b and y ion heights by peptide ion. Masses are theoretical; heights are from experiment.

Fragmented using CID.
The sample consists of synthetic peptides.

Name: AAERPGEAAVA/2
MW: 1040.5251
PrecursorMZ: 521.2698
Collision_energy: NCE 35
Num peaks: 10
189.123 20 y(2)
331.198 10 y(4)
427.212 160 b(9)++
428.225 70 b(4)
460.240 10 y(5)
476.746 999 b(10)++
614.314 20 y(7)
711.342 30 b(7)
782.379 20 b(8)
853.416 200 b(9)

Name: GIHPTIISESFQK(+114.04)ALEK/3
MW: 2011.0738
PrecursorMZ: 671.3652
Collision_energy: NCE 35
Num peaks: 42
253.640 48 b(5)++
276.155 214 y(2)
308.172 333 b(3)
310.182 24 b(6)++
351.711 71 y(5)++
389.239 476 y(3)
405.224 48 b(4)
410.240 71 b(8)++
415.740 48 y(6)++
460.277 500 y(4)
474.761 119 b(9)++
489.274 381 y(7)++
506.272 119 b(5)
518.277 309 b(10)++
532.790 571 y(8)++
591.811 190 b(11)++
597.312 428 y(9)++
619.356 428 b(6)
640.828 500 y(10)++
655.841 333 b(12)++
697.370 381 y(11)++
702.414 642 y(5)
732.440 357 b(7)
753.912 214 y(12)++
776.910 452 b(13)++
804.436 262 y(13)++
812.428 547 b(14)++
819.472 381 b(8)
830.473 547 y(6)
852.962 999 y(14)++
868.970 785 b(15)++
921.491 738 y(15)++
933.491 928 b(16)++
948.515 238 b(9)
977.541 190 y(7)
978.033 95 y(16)++
1035.547 143 b(10)
1064.573 190 y(8)
1182.615 24 b(11)
1280.648 71 y(10)
1310.674 71 b(12)
1393.732 48 y(11)